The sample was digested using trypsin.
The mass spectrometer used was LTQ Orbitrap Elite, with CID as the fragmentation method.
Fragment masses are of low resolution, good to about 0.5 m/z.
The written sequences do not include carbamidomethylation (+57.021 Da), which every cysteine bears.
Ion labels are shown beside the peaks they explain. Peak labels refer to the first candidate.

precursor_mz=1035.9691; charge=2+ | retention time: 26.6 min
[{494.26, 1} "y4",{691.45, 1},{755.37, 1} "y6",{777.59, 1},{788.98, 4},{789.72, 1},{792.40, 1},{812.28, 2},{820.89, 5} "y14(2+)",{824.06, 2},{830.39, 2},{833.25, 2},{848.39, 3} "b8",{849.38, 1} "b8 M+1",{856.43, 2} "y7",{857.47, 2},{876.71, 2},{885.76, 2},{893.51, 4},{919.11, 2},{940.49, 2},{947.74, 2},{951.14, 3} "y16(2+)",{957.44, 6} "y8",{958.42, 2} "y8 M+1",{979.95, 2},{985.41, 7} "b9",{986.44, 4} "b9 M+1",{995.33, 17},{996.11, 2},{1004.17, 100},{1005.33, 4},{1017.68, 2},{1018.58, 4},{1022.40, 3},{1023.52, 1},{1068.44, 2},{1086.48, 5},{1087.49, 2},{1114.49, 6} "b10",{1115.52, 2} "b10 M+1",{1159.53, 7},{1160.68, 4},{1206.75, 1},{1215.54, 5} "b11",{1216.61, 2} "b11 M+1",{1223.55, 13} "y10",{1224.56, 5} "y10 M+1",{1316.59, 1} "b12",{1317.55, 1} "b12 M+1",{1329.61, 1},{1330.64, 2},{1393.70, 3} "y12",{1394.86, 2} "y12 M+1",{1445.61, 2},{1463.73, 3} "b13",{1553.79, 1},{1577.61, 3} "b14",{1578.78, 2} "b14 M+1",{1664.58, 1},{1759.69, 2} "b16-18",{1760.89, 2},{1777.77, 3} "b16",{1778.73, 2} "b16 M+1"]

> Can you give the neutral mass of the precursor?
The value is 2069.924 Da, the product of (m/z − 1.00728) and 2.

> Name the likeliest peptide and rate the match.
  LGMESCGIHETTFNSIM[Oxidation]K 99%

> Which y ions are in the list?
y4, y6, y7, y8, y10, y12, y14 and y16.